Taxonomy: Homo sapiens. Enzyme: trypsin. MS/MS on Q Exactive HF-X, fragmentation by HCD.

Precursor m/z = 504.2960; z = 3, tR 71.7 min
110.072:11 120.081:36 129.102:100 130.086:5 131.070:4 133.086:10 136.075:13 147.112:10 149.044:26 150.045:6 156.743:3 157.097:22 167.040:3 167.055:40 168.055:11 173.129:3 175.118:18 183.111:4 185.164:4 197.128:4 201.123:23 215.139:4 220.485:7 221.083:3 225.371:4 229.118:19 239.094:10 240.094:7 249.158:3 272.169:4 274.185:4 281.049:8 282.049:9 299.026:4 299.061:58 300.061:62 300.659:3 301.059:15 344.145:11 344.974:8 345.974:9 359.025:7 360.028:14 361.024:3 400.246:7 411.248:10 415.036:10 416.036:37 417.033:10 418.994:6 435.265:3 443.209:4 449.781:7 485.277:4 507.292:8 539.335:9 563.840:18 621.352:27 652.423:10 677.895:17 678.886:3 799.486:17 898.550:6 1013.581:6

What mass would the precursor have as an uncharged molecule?
1509.866 Da; that is (m/z − 1.00728) times 3.

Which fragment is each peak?
175.118 [y1 +R], 274.185 [y2 +V], 411.248 [y3 +H], 539.335 [y4 +K], 652.423 [y5 +L], 799.486 [y6 +F], 400.246 [y6^2+], 898.550 [y7 +V], 449.781 [y7^2+], 1013.581 [y8 +D], 507.292 [y8^2+], 563.840 [y9^2+ +L], 621.352 [y10^2+ +D], 677.895 [y11^2+ +I], 157.097 [b2 +GV], 129.102 [a2], 344.145 [internal DLD], 443.209 [internal DLDV], 110.072 [H immonium], 120.081 [F immonium]

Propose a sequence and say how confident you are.
GVIDLDVFLKHVR [almost certain]

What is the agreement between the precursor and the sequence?
The computed m/z is 504.2962; the error is therefore -0.4 ppm.